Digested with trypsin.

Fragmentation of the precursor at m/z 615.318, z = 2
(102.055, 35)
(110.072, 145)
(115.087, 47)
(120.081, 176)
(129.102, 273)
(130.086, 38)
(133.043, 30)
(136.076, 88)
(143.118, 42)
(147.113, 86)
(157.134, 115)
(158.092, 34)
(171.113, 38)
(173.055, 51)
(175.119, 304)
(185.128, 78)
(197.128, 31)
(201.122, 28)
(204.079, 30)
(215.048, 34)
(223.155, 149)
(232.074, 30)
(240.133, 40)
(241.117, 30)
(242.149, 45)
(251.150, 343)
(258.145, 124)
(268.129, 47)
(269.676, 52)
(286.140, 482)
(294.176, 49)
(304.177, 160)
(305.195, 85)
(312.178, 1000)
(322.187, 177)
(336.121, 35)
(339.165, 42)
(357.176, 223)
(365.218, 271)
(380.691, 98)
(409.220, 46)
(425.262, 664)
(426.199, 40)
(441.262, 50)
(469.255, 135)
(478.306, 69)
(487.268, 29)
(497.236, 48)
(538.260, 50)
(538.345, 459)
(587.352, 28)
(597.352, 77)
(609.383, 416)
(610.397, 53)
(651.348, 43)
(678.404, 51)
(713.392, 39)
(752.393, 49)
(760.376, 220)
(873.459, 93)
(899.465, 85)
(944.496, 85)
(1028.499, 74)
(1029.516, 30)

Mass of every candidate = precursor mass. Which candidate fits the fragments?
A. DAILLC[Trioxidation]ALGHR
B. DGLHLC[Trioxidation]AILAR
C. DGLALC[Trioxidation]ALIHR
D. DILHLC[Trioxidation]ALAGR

Best fit: C
Series b and y, matched ions: 2 for A, 4 for B, 13 for C and 1 for D.

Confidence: 90%
Assigned peaks: 175.119 (y1), 312.178 (y2), 425.262 (y3), 538.345 (y4), 609.383 (y5), 305.195 (y5++), 760.376 (y6), 380.691 (y6++), 873.459 (y7), 944.496 (y8), 173.055 (b2), 286.140 (b3), 357.176 (b4), 158.092 (y1-NH3), 268.129 (b3-H2O), 339.165 (b4-H2O), 258.145 (a3), 143.118 (internal GL-CO), 157.134 (internal LA-CO), 171.113 (internal GL), 185.128 (internal LA), 223.155 (internal IH-CO), 242.149 (internal GLA), 251.150 (internal IH), 336.121 (internal ALC[Trioxidation]), 110.072 (immonium H)